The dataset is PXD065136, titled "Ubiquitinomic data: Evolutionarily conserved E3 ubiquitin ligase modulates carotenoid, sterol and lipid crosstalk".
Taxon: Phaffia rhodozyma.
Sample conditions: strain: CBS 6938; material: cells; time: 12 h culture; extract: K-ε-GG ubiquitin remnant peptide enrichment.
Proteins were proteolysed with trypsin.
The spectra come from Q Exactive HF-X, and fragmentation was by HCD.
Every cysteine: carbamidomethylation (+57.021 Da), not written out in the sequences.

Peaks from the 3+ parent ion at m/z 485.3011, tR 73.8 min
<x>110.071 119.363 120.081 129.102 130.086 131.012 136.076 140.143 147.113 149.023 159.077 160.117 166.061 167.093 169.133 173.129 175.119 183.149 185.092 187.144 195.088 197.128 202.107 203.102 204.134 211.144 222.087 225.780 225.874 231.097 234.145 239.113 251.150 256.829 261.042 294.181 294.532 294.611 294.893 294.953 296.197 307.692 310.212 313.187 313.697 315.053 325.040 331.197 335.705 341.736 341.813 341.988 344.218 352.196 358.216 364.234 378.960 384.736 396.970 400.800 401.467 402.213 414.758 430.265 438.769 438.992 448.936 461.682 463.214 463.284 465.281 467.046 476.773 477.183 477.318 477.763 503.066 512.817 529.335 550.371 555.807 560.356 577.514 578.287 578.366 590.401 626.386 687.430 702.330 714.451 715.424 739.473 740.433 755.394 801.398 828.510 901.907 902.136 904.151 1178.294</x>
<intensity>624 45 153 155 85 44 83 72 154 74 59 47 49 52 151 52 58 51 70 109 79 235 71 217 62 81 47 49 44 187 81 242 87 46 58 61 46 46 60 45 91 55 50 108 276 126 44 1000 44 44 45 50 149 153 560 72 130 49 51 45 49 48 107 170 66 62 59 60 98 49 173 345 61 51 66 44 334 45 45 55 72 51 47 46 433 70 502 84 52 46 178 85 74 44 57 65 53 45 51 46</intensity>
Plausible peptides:
  THLLLHLPVVPSK (prob. 99%)
Modifications: none; Formula: C69H116N18O16; Calculated mass: 1452.8817 Da; Mass error: -0.1 ppm; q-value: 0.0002; Organism: Phaffia rhodozyma; Observed mass: 1452.881 Da; Order not shown by the fragments: T1-H2
Assignments: 147.113 y1, 234.145 y2, 331.197 y3, 430.265 y4, 529.335 y5, 626.386 y6, 313.697 y6++, 739.473 y7, 438.769 y8++, 239.113 b2, 352.196 b3, 465.281 b4, 578.366 b5, 715.424 b6, 358.216 b6++, 828.510 b7, 414.758 b7++, 463.284 b8++, 512.817 b9++, 129.102 y1-H2O, 130.086 y1-NH3, 313.187 y3-H2O, 560.356 b5-H2O, 550.371 a5, 687.430 a6, 169.133 PV-CO internal, 183.149 LP-CO internal, 185.092 PS internal, 197.128 PV internal, 211.144 LP internal, 251.150 HL internal, 296.197 PVV internal, 310.212 LPV internal, 364.234 HLL internal, 477.318 HLLL internal, 110.071 imm(H)